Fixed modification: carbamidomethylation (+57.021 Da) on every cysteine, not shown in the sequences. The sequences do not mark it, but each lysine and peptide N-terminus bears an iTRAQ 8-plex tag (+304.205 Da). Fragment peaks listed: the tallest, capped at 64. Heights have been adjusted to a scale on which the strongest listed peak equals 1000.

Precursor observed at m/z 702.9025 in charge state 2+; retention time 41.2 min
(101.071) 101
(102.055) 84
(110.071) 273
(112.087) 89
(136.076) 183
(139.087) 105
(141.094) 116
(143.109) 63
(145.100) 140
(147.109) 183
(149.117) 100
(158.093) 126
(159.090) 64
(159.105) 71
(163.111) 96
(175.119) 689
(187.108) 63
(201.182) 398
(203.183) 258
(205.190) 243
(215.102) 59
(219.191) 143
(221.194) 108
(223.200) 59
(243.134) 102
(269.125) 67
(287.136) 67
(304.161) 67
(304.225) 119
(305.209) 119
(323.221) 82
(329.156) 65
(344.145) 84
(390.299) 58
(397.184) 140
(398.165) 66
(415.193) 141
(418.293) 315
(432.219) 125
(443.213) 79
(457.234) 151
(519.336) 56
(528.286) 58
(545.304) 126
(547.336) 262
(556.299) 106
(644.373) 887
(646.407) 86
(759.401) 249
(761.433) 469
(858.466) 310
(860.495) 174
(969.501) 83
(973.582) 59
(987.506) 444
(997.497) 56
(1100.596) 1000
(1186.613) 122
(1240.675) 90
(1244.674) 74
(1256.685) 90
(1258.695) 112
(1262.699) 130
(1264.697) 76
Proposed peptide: LEVDVIQER
ID confidence: 99%
PTMs: only the fixed ones; Formula: C54[13C]7H105N16[15N]O20; Share of listed intensity explained: 50%; Observed mass: 1403.790 Da
What each peak is:
175.12 y1
304.16 y2
432.22 y3
545.30 y4
644.37 y5
759.40 y6
858.47 y7
987.51 y8
418.29 b1
547.34 b2
646.41 b3
761.43 b4
860.50 b5
973.58 b6
158.09 y1-NH3
287.14 y2-NH3
415.19 y3-NH3
528.29 y4-NH3
969.50 y8-H2O
390.30 a1
519.34 a2
187.11 VD-CO internal
215.10 VD internal
344.15 EVD internal
443.21 EVDV internal
101.07 imm. Q
102.06 imm. E
112.09 imm. R-NH3

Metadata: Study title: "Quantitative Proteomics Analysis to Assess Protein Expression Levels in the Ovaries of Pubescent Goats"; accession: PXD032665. The sample analysed here came from Capra hircus. Recorded for this sample: strain: Anhui white goat; material: ovary; itraq mix: prepubertal and pubertal ovaries. Protease: trypsin. Note that the instrument was Q Exactive HF.